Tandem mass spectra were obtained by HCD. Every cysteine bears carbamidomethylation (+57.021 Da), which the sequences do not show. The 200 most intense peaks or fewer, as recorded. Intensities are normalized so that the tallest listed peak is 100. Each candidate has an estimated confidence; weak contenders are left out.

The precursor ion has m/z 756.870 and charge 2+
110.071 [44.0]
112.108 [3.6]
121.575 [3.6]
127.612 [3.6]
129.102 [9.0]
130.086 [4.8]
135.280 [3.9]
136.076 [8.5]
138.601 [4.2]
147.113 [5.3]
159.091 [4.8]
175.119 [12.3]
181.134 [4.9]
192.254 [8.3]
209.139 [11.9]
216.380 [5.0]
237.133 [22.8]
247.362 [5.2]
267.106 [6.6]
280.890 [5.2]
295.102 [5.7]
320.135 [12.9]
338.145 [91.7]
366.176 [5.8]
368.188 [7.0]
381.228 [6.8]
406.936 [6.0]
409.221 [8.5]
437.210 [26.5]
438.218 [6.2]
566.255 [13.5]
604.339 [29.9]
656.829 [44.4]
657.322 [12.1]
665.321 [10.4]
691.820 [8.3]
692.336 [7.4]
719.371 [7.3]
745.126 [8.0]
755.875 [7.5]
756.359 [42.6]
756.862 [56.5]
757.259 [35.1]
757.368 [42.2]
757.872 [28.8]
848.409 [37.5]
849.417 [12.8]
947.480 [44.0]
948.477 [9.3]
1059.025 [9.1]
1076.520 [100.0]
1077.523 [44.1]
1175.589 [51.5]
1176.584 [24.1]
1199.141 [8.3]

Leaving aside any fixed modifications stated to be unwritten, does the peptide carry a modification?
No.

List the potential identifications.
1) AEHVEVEDTTLNR, 99%

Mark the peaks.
{"175.119": "y1", "604.339": "y5", "719.371": "y6", "848.409": "y7", "947.480": "y8", "1076.520": "y9", "1175.589": "y10", "656.829": "y11^2", "338.145": "b3", "437.210": "b4", "566.255": "b5", "665.321": "b6", "320.135": "b3-H2O", "409.221": "a4", "756.862": "p^2", "209.139": "HV-CO internal", "237.133": "HV internal", "366.176": "EHV internal", "110.071": "immonium H", "757.368": "p^2 13C", "757.872": "p^2 13C2", "849.417": "y7 13C", "948.477": "y8 13C", "1077.523": "y9 13C", "1176.584": "y10 13C"}

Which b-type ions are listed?
b3, b4, b5 and b6.

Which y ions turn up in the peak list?
y1, y5, y6, y7, y8, y9, y10 and y11.